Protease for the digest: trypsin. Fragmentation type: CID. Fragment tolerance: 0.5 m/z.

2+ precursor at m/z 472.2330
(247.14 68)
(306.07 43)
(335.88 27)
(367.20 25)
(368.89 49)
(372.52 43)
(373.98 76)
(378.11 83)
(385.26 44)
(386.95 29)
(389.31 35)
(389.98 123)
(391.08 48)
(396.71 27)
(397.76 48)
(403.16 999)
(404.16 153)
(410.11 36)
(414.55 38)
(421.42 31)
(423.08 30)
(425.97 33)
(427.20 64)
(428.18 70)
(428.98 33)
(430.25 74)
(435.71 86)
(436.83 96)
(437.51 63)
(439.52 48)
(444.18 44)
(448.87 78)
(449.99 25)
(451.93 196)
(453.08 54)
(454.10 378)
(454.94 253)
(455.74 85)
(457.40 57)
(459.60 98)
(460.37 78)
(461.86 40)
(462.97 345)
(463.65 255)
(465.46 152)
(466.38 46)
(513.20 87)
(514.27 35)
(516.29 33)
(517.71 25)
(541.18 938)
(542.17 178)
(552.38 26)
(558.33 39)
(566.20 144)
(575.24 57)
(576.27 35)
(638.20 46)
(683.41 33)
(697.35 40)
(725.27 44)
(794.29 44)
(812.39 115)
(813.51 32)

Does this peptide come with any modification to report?
No, none.

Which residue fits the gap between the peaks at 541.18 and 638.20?
A difference of 97.02 is observed; it matches proline (P), residue mass 97.05.

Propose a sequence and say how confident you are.
VFMYPSSI
Confidence: 0.99

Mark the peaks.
{"b2": 247.14, "y3": 306.07, "b3": 378.11, "y4": 403.16, "y4 M+1": 404.16, "prec-H2O 2+": 462.97, "a4": 513.20, "b4": 541.18, "b4 M+1": 542.17, "y5": 566.20, "b5": 638.20, "b6": 725.27, "b7-H2O": 794.29, "b7": 812.39, "b7 M+1": 813.51}

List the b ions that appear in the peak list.
b2, b3, b4, b5, b6 and b7.

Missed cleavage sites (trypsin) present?
No missed cleavages.

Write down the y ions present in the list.
y3, y4 and y5.

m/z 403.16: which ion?
The m/z 403.16 peak is y4, meaning the last 4 residues (PSSI), charge 1+.